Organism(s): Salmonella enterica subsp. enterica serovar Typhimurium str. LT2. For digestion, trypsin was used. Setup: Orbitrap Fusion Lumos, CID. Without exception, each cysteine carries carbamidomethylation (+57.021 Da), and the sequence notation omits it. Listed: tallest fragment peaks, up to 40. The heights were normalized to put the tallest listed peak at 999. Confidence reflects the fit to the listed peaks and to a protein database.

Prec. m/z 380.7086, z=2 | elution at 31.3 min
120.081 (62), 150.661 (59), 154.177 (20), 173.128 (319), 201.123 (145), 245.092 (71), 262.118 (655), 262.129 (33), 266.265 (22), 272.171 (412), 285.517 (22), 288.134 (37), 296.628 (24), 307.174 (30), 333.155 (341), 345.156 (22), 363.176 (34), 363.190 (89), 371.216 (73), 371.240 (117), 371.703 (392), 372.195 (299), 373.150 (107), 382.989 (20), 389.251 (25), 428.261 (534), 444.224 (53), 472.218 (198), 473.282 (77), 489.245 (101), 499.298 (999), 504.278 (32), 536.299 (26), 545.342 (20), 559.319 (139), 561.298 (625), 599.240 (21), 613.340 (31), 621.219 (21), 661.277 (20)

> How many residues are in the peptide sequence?
The peptide is 7 residues long.

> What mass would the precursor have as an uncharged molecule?
The calculation (m/z − 1.00728) × 2 returns 759.403 Da.

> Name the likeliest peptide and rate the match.
FNAGVPR (very strong)

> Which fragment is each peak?
120.08 -> imm(F), 245.09 -> b2-NH3, 262.12 -> b2, 272.17 -> y2, 307.17 -> y6²⁺, 333.16 -> b3, 371.24 -> y3, 371.70 -> precursor-H2O²⁺, 372.20 -> precursor-NH3²⁺, 373.15 -> b4-NH3, 428.26 -> y4, 472.22 -> b5-NH3, 489.25 -> b5, 499.30 -> y5, 613.34 -> y6

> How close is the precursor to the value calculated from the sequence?
m/z (calc) = 380.7087; error = -0.2 ppm.